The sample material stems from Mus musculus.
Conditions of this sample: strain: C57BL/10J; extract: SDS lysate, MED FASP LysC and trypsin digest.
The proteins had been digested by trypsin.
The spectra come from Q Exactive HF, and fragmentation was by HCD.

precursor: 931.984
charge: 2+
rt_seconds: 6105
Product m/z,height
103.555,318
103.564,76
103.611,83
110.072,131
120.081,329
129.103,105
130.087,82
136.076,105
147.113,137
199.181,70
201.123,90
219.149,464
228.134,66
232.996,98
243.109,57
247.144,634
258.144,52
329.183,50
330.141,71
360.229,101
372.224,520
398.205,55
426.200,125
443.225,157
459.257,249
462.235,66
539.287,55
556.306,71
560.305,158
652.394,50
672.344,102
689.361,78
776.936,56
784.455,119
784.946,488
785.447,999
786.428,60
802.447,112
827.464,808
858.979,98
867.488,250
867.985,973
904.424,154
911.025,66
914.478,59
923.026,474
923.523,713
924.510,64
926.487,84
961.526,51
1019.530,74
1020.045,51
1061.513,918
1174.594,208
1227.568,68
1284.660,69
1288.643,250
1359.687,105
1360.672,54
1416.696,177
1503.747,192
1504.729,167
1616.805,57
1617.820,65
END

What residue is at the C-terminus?
The residue is lysine (K).

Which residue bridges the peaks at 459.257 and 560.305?
With a residue mass of 101.048, threonine (T) matches the gap of 101.048.

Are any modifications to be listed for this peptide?
Nope.

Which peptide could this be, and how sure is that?
1) FVLSGANIMCPGLTSPGAK | 0.99

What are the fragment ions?
- y11+, 1061.513
- y9+, 827.464
- b2+, 247.144
- y4+, 372.224
- a2+, 219.149
- imm(F), 120.081
- y13+, 1288.643
- y5+, 459.257
- y12+, 1174.594
- y15+, 1416.696
- y6+, 560.305
- y1+, 147.113
- b8+, 802.447
- y14+, 1359.687
- y1-H2O+, 129.103
- b3+, 360.229
- y2-NH3+, 201.123
- y1-NH3+, 130.087
- b7+, 689.361
- internal SGAN, 330.141
- internal NI, 228.134
- y17+ isotope, 1617.820
- y17+, 1616.805
- internal GAN, 243.109
- y3-NH3+, 258.144
- internal LSGA, 329.183

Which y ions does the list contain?
y1, y4, y5, y6, y9, y11, y12, y13, y14, y15 and y17.

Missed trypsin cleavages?
Count: 0.

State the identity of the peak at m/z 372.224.
The ion y4+ gives the peak at m/z 372.224; it corresponds to the last 4 residues (PGAK), charge 1+.